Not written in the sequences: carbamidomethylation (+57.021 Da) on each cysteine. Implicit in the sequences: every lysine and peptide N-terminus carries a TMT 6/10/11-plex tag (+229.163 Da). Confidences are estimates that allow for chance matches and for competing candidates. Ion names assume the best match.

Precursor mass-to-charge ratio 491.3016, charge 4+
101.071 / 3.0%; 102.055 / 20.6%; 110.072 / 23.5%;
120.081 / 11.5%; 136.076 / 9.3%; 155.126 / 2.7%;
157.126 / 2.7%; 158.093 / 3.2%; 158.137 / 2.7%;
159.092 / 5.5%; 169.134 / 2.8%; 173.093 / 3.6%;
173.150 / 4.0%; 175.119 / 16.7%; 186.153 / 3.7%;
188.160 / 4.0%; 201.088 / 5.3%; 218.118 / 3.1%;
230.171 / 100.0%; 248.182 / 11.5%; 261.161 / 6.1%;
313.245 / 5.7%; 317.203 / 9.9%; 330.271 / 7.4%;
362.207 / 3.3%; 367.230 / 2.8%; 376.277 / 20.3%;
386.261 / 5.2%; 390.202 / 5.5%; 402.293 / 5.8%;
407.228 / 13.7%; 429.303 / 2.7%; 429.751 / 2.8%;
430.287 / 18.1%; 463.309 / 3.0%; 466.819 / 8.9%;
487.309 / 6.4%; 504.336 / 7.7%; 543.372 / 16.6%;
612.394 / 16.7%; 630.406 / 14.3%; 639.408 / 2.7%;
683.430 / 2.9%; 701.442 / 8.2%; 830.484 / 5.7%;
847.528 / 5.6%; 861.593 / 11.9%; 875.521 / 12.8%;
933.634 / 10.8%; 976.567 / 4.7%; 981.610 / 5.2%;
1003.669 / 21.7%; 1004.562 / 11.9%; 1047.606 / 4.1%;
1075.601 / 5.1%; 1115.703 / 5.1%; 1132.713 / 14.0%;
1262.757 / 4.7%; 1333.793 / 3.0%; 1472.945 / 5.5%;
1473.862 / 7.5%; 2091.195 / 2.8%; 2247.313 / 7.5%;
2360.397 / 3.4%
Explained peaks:
| m/z | ion |
|---|---|
| 376.277 | y1 +K |
| 504.336 | y2 +Q |
| 861.593 | y3 +K |
| 466.819 | y4++ +A |
| 1003.669 | y5 +A |
| 1132.713 | y6 +E |
| 317.203 | b1 +S |
| 430.287 | b2 +L |
| 543.372 | b3 +L |
| 630.406 | b4 +S |
| 701.442 | b5 +A |
| 830.484 | b6 +E |
| 487.309 | y2-NH3 |
| 612.394 | b4-H2O |
| 683.430 | b5-H2O |
| 402.293 | a2 |
| 101.071 | immonium Q |
| 102.055 | immonium E |
| 230.171 | tag ion |
Sequence: SLLSAEEAAKQK
Est. probability: 99%
Elemental formula: C78[13C]12H155N18[15N]3O26 | Bonds covered: 11 of 11 | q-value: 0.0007 | Species: Homo sapiens | Stretches of unproven order: none

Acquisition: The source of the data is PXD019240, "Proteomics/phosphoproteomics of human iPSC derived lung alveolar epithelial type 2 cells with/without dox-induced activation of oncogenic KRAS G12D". The sample comes from Homo sapiens. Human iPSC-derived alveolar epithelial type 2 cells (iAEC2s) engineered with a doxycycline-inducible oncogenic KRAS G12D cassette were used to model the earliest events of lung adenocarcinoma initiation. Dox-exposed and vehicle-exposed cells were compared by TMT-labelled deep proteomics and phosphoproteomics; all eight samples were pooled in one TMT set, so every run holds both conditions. Sample conditions: strain: iPSC line with NKX2-1 GFP and SFTPC tdTomato reporters; material: iPSC-derived alveolar epithelial type 2 cells; genotype: doxycycline-inducible KRAS G12D in AAVS1; extract: whole proteome; tmt mix: doxycycline vs vehicle. Enzyme: trypsin. Spectrometer: Q Exactive HF-X. Fragments with a clear isotope pattern were recalculated as singly charged ions.